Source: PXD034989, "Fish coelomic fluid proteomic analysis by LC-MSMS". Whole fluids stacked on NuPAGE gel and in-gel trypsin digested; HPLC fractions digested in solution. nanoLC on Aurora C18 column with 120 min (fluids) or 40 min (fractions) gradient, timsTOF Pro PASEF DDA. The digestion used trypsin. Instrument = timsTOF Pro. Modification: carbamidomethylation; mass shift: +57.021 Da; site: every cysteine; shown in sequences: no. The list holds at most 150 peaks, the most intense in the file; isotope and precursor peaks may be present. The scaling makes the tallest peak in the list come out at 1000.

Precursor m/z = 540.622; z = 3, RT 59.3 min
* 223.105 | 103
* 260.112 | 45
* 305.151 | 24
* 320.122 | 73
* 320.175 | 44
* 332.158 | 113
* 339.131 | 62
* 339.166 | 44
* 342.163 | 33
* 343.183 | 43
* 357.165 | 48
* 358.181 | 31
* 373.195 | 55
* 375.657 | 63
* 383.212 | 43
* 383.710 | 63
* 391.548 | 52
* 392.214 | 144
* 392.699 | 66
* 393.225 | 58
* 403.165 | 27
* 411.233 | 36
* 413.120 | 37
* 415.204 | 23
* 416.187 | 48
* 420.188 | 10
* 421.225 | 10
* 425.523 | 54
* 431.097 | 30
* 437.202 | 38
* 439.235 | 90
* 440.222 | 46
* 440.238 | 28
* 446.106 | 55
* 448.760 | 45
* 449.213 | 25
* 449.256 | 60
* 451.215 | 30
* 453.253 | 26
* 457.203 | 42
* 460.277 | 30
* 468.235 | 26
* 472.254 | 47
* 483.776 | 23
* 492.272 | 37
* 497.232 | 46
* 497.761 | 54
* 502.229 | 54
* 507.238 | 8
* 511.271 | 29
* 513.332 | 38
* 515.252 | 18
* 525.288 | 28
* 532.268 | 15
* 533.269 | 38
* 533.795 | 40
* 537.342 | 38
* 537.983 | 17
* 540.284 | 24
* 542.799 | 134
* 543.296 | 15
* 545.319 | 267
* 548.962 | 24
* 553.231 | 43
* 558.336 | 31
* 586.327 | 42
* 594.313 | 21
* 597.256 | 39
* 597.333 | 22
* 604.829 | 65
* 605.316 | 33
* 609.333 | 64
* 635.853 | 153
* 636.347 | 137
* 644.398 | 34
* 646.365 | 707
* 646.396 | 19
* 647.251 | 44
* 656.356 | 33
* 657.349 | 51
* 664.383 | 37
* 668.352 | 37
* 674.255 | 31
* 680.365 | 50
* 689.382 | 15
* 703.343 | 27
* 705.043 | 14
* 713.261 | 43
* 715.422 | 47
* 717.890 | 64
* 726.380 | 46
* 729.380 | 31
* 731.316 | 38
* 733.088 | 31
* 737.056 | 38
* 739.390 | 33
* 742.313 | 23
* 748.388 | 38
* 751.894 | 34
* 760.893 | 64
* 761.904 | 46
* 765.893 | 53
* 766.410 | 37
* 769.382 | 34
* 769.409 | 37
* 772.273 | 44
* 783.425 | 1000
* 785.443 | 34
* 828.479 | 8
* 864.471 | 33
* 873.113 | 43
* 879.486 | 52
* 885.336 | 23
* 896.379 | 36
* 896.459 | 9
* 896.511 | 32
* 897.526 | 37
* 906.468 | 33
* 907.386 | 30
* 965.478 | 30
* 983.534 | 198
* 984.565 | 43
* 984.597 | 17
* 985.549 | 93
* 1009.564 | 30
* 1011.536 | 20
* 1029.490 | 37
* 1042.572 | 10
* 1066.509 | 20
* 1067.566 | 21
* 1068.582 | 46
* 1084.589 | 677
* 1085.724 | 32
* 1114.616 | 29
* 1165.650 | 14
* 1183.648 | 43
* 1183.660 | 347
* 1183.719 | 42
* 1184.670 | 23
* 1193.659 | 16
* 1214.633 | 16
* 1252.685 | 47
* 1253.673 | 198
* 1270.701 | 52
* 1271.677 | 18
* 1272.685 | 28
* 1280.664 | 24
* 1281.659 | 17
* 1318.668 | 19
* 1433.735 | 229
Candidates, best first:
1. VSYSVTSLHTAWIR | 99%
PTMs: none
Chemical formula: C74H114N20O21
Calculated mass: 1618.8467 Da
Intensity explained: 52%
Cleavages seen: 10 of 13
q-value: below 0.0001
Peak identities: y6+ 783.425, y5+ 646.365, y9+ 1084.589, y10+ 1183.660, y4+ 545.319, y12+ 1433.735, y8+ 983.534, y11-NH3+ 1253.673, y11++ 635.853, y6++ 392.214, y9++ 542.799, b3-H2O+ 332.158, y13++ 760.893, y6-NH3++ 383.710, y7-NH3+ 879.486, y11+ 1270.701, internal TAWI 472.254, y11-H2O+ 1252.685, y7++ 448.760, y6-H2O++ 383.212, y9-H2O++ 533.795, b4+ 437.202, y8++ 492.272, y6-NH3+ 766.410, y13-H2O++ 751.894, y7+ 896.511, internal YSVT 451.215, y10+ isotope 1184.670, y9-NH3+ 1067.566, y9++ isotope 543.296, y10-H2O+ 1165.650